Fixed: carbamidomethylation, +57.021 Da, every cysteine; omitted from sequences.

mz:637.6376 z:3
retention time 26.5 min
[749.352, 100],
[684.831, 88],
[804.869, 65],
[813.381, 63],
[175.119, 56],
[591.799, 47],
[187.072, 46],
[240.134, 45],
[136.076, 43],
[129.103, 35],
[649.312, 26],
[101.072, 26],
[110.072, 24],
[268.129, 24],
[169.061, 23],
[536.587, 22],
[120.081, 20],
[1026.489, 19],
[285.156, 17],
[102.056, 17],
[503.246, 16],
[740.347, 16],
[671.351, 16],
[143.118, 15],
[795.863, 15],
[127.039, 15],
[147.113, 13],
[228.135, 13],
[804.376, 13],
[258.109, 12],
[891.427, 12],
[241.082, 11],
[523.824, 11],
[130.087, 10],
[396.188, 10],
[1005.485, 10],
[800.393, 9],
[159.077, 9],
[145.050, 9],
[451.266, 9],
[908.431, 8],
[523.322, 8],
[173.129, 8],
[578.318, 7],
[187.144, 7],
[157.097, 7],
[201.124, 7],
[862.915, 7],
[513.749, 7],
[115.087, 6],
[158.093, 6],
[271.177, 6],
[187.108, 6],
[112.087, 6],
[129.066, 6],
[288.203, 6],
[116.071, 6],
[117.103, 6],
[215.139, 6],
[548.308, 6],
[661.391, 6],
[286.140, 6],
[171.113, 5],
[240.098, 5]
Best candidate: EGVQEADRPEEGYYIR
How sure: 0.99
Modified residues: none; Chemical formula: C82H123N23O30; Calculated monoisotopic mass: 1909.8806 Da; Precursor mass error: +5.4 ppm; Cleavages seen: 13 of 15; Measured neutral mass: 1909.891 Da; Stretches of unproven order: P9-E10, G12-Y13
Matched peaks: y12 2+ 749.352 | y11 2+ 684.831 | y13-NH3 2+ 804.869 | y13 2+ 813.381 | y1 175.119 | y9 2+ 591.799 | b2 187.072 | Y immonium 136.076 | int. GV-CO 129.103 | y10 2+ 649.312 | Q immonium 101.072 | b3-H2O 268.129 | b2-H2O 169.061 | y8 1026.489 | int. GVQ 285.156 | a1 102.056 | y12-H2O 2+ 740.347 | y5 671.351 | int. VQ 228.135 | y13-H2O 2+ 804.376 | int. QE 258.109 | y15 2+ 891.427 | b4-H2O 396.188 | y6 800.393 | a2 159.077 | y3 451.266 | int. GV 157.097 | y14 2+ 862.915 | y8 2+ 513.749 | y1-NH3 158.093 | y2-NH3 271.177 | R-NH3 immonium 112.087 | y2 288.203 | b3 286.140 | int. QE-H2O 240.098

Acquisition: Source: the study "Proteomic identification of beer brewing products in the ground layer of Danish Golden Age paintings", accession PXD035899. Conditions of this sample: material: painting ground layer (canvas). Enzymatic digestion was performed using trypsin. Acquired on Q Exactive HF with HCD.